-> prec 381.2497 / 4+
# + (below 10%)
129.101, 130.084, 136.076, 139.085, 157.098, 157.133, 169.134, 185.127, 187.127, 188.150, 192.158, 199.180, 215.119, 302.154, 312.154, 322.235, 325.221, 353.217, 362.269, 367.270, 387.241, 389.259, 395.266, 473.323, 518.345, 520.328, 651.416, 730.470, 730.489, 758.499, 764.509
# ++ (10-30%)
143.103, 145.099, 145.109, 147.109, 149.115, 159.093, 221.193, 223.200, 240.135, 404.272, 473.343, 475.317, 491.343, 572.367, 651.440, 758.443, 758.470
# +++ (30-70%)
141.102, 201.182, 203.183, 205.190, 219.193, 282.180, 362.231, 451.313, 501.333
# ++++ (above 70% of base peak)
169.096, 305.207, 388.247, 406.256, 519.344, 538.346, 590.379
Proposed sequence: [+304.2054]-TIAPALISK[+304.2054]
Confidence: high
Next best: none
Formula: C56[13C]14H124N16[15N]2O18; Monoisotopic mass: 1520.9751 Da; Mass error: -3.6 ppm; Matched intensity: 41%; Bonds covered: 7 of 8; From protein: phosphopyruvate hydratase (ENO1, A0ABI8AHC4); Measured neutral mass: 1520.970 Da; Order taken from the database: P4-A5
Annotation: {"internal APA": 240.14, "internal IAP": 282.18, "internal IAPA": 353.22, "internal PALI": 395.27, "b1": 406.26, "y1": 451.31, "a2": 491.34, "b2-H2O": 501.33, "b2": 519.34, "y2-H2O": 520.33, "y2": 538.35, "b3-H2O": 572.37, "b3": 590.38, "y3": 651.44, "a5": 730.47, "b5": 758.47, "y4": 764.51}

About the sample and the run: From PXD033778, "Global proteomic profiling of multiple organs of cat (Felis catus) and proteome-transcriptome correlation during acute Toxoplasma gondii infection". Biological source: Felis catus. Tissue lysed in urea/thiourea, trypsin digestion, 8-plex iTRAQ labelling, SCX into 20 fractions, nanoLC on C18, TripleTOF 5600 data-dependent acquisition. Recorded for this sample: time: 7 days post-infection. Digestion of the proteins employed trypsin. Instrument of acquisition: TripleTOF 5600.